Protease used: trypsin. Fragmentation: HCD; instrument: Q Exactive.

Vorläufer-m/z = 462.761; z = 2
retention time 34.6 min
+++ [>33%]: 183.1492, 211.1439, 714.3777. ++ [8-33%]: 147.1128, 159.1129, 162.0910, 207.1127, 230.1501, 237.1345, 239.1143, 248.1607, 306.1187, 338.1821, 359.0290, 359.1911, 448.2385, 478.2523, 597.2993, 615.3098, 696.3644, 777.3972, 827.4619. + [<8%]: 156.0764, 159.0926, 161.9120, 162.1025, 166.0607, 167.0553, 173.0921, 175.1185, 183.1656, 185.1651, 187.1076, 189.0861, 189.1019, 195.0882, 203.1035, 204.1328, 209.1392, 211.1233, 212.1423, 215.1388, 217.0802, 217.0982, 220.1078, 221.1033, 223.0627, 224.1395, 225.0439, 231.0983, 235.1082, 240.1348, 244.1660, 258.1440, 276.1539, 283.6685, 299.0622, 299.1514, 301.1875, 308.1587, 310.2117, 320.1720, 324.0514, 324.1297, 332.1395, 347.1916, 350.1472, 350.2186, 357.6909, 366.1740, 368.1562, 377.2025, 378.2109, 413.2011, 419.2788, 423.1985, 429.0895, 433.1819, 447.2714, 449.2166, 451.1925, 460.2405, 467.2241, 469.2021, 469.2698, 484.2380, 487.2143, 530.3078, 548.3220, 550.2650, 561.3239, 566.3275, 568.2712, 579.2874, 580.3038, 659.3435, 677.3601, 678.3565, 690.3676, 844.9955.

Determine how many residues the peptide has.
It contains 8 residues.

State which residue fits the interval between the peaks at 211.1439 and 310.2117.
Observed 99.0678, residue mass 99.0684, matched to valine (V).

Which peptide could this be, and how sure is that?
PIVHTETK, confident, 99%

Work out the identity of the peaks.
147.1128  y1
183.1492  a2
203.1035  TE-28 internal
209.1392  VH-28 internal
211.1439  b2
221.1033  HT-18 internal
224.1395  b4^2+
230.1501  y2-18
231.0983  TE internal
237.1345  VH internal
239.1143  HT internal
248.1607  y2
299.1514  y5-18^2+
308.1587  y5^2+
310.2117  b3
320.1720  VHT-18 internal
338.1821  VHT internal
350.1472  HTE-18 internal
350.2186  IVH internal
357.6909  y6^2+
359.1911  y3-18
368.1562  HTE internal
377.2025  y3
419.2788  a4
447.2714  b4
460.2405  y4-18
467.2241  VHTE internal
469.2021  HTET internal
478.2523  y4
530.3078  b5-18
548.3220  b5
597.2993  y5-18
615.3098  y5
677.3601  b6
696.3644  y6-18
714.3777  y6
827.4619  y7

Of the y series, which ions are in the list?
y1, y2, y3, y4, y5, y6 and y7.

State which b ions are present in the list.
b2, b3, b4, b5 and b6.

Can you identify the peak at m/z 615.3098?
The ion at m/z 615.3098 is y5, corresponding to the last 5 residues (HTETK), charge 1+.